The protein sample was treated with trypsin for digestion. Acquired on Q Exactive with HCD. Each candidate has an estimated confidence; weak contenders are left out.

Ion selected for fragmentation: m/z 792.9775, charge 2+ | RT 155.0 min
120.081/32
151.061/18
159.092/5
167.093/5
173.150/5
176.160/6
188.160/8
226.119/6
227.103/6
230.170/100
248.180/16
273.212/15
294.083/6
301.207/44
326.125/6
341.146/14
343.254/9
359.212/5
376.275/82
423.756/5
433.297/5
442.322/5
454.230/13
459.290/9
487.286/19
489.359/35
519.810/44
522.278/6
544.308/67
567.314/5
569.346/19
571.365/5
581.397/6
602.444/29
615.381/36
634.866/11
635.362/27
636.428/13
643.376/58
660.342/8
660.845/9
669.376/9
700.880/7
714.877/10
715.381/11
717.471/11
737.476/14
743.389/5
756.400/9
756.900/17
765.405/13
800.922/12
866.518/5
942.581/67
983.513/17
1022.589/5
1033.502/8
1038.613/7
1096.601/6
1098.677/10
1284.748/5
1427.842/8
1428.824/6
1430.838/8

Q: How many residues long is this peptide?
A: Length: 10 residues.

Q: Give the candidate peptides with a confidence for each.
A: [TMT6plex]-AWGVPQDLIK[TMT6plex] 99%

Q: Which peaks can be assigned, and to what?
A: 159.092 (Imm-W) | 226.119 (int. PQ) | 230.170 (tag ion) | 273.212 (a1) | 301.207 (b1) | 341.146 (int. PQD) | 376.275 (y1) | 454.230 (int. PQDL) | 459.290 (a2) | 487.286 (b2) | 489.359 (y2) | 544.308 (b3) | 567.314 (int. PQDLI) | 602.444 (y3) | 615.381 (a4) | 643.376 (b4) | 717.471 (y4) | 942.581 (y6) | 983.513 (b7) | 1096.601 (b8) | 1098.677 (y8) | 1284.748 (y9)

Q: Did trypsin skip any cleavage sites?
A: No missed sites.

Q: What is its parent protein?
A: Deubiquitinating protein VCPIP1 (VCPIP1, Q96JH7), residues 377 to 386.